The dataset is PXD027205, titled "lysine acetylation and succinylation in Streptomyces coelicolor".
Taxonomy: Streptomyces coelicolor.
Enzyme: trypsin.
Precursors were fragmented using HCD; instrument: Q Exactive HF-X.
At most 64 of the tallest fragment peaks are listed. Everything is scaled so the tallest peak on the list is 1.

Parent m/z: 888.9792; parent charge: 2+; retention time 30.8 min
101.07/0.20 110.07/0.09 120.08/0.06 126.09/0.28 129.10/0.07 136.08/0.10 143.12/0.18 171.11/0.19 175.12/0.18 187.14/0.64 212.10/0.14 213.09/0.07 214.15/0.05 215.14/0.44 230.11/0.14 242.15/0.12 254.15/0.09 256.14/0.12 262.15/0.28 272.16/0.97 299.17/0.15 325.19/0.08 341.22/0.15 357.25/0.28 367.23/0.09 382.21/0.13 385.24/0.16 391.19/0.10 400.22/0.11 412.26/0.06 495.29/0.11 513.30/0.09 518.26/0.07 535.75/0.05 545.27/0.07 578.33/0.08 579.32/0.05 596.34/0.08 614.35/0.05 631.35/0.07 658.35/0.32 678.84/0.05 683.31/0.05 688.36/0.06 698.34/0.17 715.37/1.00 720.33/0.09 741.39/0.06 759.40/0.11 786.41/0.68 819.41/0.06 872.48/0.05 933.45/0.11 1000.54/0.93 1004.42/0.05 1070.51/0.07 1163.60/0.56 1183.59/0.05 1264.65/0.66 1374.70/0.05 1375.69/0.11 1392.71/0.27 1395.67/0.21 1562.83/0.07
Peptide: TLGLQTYLTAGPK(ac)ESR
Estimated confidence: confident, 99%
Also possible: none in contention
Calculated monoisotopic mass: 1775.9418 Da | Error: +1.2 ppm | Share of listed intensity explained: 84% | Bond coverage: 12 of 15 | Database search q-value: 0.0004 | Organism: Streptomyces coelicolor | Stretches of unproven order: T1-L2, L8-T9, P12-K13
Peak annotations:
* 101.07 = Imm-Q
* 126.09 = Imm-K(ac)-NH3
* 136.08 = Imm-Y
* 143.12 = Imm-K(ac)
* 171.11 = int LG
* 175.12 = y1
* 187.14 = a2
* 212.10 = int QT-H2O
* 214.15 = int LQ-CO
* 215.14 = b2
* 230.11 = int QT
* 242.15 = int LQ
* 254.15 = b3-H2O
* 262.15 = y2
* 272.16 = b3
* 299.17 = int GLQ
* 325.19 = int GPK(ac)
* 357.25 = a4
* 367.23 = b4-H2O
* 385.24 = b4
* 391.19 = y3
* 400.22 = int GLQT
* 412.26 = int LGLQ
* 495.29 = b5-H2O
* 513.30 = b5
* 596.34 = b6-H2O
* 614.35 = b6
* 658.35 = y5
* 698.34 = y6-NH3
* 715.37 = y6
* 759.40 = b7-H2O
* 786.41 = y7
* 872.48 = b8-H2O
* 1000.54 = y9
* 1163.60 = y10
* 1264.65 = y11
* 1374.70 = y12-H2O
* 1375.69 = y12-NH3
* 1392.71 = y12
* 1562.83 = y14